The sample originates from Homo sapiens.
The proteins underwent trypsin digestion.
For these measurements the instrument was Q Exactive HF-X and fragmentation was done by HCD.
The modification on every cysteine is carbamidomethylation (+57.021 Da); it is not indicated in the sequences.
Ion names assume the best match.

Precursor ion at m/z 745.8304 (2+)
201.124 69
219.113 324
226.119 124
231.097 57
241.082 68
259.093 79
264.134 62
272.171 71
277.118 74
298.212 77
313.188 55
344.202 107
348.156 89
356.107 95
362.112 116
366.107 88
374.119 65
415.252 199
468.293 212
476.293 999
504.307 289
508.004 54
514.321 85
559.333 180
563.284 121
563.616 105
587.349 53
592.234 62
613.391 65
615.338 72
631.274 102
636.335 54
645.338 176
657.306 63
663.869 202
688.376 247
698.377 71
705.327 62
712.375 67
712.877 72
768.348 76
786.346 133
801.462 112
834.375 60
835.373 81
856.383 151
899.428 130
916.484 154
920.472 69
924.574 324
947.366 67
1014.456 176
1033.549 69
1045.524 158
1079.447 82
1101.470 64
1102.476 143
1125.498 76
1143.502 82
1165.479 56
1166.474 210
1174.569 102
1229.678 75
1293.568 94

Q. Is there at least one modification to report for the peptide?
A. Yes. Modification list: phosphorylation on T8 and a heavy SILAC label on R12.

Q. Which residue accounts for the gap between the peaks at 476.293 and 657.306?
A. For a gap of 181.013, the match is threonine (T) with phosphorylation, with residue mass 181.014.

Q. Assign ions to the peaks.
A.
- y4, 476.293
- y5 +T(ph), 657.306
- y6 +E, 786.346
- y7 +I, 899.428
- y8 +D, 1014.456
- y9 +E, 1143.502
- b2 +AF, 219.113
- b3 +E, 348.156
- b5 +ED, 592.234
- y5-H3PO4, 559.333
- y6-H3PO4, 688.376
- y6-H2O, 768.348
- y7-H3PO4, 801.462
- y8-H3PO4, 916.484
- y9-H3PO4, 1045.524
- y9-H2O, 1125.498
- y10-H3PO4, 1174.569
- internal EED-H2O, 356.107
- internal EED, 374.119

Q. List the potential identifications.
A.
* AFEEDIET(ph)PPTR(+6) (98%)

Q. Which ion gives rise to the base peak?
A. m/z 476.293 is identified as y4, representing the last 4 residues (PPTR), charge 1+.

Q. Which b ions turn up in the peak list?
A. b2, b3 and b5.